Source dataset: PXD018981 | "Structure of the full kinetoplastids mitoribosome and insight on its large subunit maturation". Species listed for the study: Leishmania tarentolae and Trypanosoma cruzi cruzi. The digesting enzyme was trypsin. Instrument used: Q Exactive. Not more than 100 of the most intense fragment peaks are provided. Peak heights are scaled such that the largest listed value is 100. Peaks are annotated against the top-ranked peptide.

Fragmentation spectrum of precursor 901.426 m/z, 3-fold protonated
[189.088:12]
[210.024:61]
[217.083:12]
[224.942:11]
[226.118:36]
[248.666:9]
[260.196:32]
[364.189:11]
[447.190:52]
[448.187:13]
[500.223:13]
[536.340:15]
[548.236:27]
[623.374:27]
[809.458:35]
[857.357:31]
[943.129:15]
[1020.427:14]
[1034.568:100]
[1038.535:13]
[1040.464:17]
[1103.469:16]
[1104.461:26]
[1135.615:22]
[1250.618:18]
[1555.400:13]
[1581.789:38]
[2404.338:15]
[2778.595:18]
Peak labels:
260.196: y2+ +LK
536.340: y4+ +YL
623.374: y5+ +S
809.458: y6+ +W
1034.568: y8+ +PQ
1135.615: y9+ +T
1250.618: y10+ +D
1581.789: y13+ +PSF
500.223: b4+
857.357: b7+ +GWN
1020.427: b8+ +Y
1040.464: b17++
1103.469: b9-H2O+
1104.461: b9-NH3+
189.088: DT-CO internal
217.083: DT internal
226.118: PQ internal
364.189: SYL internal
447.190: PSFD internal
548.236: PSFDT internal
Putative peptide: C[Pyro-carbamidomethyl]LKDGWNYTPSFDTPQWSYLLK [70%]; or another sequence or form [30%]
Precursor neutral mass: 2701.256 Da